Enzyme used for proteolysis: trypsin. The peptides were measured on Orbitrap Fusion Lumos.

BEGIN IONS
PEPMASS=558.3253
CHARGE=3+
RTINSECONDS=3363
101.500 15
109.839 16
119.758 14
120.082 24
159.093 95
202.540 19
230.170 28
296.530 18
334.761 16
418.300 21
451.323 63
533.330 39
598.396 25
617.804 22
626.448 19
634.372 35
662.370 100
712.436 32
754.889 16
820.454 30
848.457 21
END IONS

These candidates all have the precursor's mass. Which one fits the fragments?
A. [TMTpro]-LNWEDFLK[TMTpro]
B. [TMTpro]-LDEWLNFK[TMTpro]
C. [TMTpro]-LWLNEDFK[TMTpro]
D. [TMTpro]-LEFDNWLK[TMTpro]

Candidate B: [TMTpro]-LDEWLNFK[TMTpro].

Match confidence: 99%
Identified fragments: 451.323 [y1], 598.396 [y2], 712.436 [y3], 418.300 [b1], 533.330 [b2], 662.370 [b3], 848.457 [b4], 634.372 [a3], 820.454 [a4], 120.082 [imm. F], 159.093 [imm. W]